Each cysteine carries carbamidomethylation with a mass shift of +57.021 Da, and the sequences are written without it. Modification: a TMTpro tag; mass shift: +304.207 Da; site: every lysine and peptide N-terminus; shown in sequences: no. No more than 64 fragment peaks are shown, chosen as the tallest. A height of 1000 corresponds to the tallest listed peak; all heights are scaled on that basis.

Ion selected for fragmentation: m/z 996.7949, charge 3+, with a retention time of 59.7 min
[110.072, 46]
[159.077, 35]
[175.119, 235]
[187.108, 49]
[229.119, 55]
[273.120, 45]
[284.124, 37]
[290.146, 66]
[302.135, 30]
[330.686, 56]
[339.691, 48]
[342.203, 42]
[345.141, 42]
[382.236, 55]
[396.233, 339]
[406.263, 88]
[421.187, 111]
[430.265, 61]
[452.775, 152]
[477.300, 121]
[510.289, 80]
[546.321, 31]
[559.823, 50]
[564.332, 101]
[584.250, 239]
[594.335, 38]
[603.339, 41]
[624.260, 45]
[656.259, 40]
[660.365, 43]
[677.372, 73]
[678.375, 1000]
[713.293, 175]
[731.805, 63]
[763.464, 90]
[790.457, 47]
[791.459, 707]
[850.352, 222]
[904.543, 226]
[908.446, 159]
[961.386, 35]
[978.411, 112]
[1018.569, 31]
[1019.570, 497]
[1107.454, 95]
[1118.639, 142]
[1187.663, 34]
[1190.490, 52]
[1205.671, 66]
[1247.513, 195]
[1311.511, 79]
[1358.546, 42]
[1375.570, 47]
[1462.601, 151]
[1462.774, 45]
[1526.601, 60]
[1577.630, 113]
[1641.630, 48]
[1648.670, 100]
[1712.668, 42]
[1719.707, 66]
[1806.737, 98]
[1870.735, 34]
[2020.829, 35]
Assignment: TASNIIDVSAADSQGM[Oxidation]EQHEYMDR
Chance of being right: 99%
Other candidates: none close
Molecular formula: C116[13C]7H195N33[15N]2O47S2
Calculated mass: 2987.3562 Da
Error: +2.2 ppm
Bond coverage: 21 of 23
Protein match: Ragulator complex protein LAMTOR1 (LAMTOR1, Q6IAA8)
Measured neutral mass: 2987.363 Da
Residues the ladder does not order: S13-Q14, G15-M16
Ions assigned:
[110.072, 46] (H immonium)
[159.077, 35] (internal AS)
[175.119, 235] (y1)
[187.108, 49] (internal VS)
[229.119, 55] (internal ID)
[273.120, 45] (y2-NH3)
[284.124, 37] (internal DVS-H2O)
[290.146, 66] (y2)
[302.135, 30] (internal DVS)
[330.686, 56] (?)
[339.691, 48] (?)
[342.203, 42] (internal IID)
[345.141, 42] (internal SAAD)
[382.236, 55] (?)
[396.233, 339] (?)
[406.263, 88] (b1)
[421.187, 111] (y3)
[430.265, 61] (?)
[452.775, 152] (?)
[477.300, 121] (b2)
[510.289, 80] (?)
[546.321, 31] (b3-H2O)
[559.823, 50] (?)
[564.332, 101] (b3)
[584.250, 239] (y4)
[594.335, 38] (?)
[603.339, 41] (?)
[624.260, 45] (y10-CH4SO^2)
[656.259, 40] (y10^2)
[660.365, 43] (b4-H2O)
[677.372, 73] (?)
[678.375, 1000] (b4)
[713.293, 175] (y5)
[731.805, 63] (?)
[763.464, 90] (a5)
[790.457, 47] (?)
[791.459, 707] (b5)
[850.352, 222] (y6)
[904.543, 226] (b6)
[908.446, 159] (?)
[961.386, 35] (y7-NH3)
[978.411, 112] (y7)
[1018.569, 31] (?)
[1019.570, 497] (b7)
[1107.454, 95] (y8)
[1118.639, 142] (b8)
[1187.663, 34] (b9-H2O)
[1190.490, 52] (y9-CH4SO)
[1205.671, 66] (b9)
[1247.513, 195] (y10-CH4SO)
[1311.511, 79] (y10)
[1358.546, 42] (?)
[1375.570, 47] (y11-CH4SO)
[1462.601, 151] (y12-CH4SO)
[1462.774, 45] (b12)
[1526.601, 60] (y12)
[1577.630, 113] (y13-CH4SO)
[1641.630, 48] (y13)
[1648.670, 100] (y14-CH4SO)
[1712.668, 42] (y14)
[1719.707, 66] (y15-CH4SO)
[1806.737, 98] (y16-CH4SO)
[1870.735, 34] (y16)
[2020.829, 35] (y18-CH4SO)

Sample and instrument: Sample details: organism: Homo sapiens; influenza A virus; strain: A549; material: cells; fraction: F14. Digestion of the proteins employed trypsin. Fragmentation: HCD.